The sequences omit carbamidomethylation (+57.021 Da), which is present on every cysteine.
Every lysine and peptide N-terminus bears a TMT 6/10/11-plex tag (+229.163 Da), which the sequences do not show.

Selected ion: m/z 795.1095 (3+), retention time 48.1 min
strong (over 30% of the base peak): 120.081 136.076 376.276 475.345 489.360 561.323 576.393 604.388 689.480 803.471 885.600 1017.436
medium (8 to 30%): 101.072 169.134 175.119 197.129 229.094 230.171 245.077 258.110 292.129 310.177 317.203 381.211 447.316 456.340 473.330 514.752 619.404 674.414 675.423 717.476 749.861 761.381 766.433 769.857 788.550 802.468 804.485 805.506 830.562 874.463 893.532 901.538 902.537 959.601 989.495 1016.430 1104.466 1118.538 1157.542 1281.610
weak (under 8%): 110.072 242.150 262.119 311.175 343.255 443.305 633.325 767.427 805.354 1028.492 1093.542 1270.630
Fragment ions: 136.08 Imm-Y, 230.17 intact tag, 311.18 internal NPV, 343.26 b1, 376.28 y1, 443.31 y6++, 456.34 b2, 475.35 y2, 576.39 y3, 619.40 b3, 689.48 y4, 766.43 b4, 788.55 y5, 885.60 y6, 1028.49 b6, 1093.54 b7-CH4SO, 1157.54 b7, 1270.63 b8
Peptide candidates: {"ILYM[+15.9949]M[+15.9949]DEINNPVLTVK": "confident, 99%"}
Calculated mass: 2382.2944 Da
Explained intensity: 38%
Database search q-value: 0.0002
Neutral mass: 2382.307 Da
Residues whose order the peaks leave open: M5-D6

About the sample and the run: The sample was taken from Rattus norvegicus. Sample details: material: adenohypophysis; multiplexed conditions: negative control and GnRH (gonadorelin) treated. The proteins were cleaved with trypsin. Fragmentation was carried out by HCD, with Q Exactive HF as the instrument.